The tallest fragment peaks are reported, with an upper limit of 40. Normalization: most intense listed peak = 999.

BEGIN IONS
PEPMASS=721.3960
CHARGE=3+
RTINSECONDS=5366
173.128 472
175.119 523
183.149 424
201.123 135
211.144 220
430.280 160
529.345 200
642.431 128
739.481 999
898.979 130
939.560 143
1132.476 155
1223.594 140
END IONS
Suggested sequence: GTDTVVHLESLAAEPLVVGVR
Certainty: strong
Not ruled out: none in contention
Calculated monoisotopic mass: 2161.1743 Da; Bonds covered: 6 of 20; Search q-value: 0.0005; Order not shown by the fragments: G1-A12, A13-E14, V18-V20
Explained peaks: 175.12 is y1 | 430.28 is y4 | 529.35 is y5 | 642.43 is y6 | 739.48 is y7 | 939.56 is y9 | 173.13 is internal TV-CO | 183.15 is internal PL-CO | 201.12 is internal TV | 211.14 is internal PL

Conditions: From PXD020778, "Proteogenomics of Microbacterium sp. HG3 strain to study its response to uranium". Organism(s): Microbacterium sp. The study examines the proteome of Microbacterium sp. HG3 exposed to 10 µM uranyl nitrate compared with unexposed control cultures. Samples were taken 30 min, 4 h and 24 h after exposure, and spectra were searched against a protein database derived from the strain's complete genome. Recorded for this sample: strain: HG3. Digestion enzyme: trypsin. The mass spectrometer was Q Exactive HF.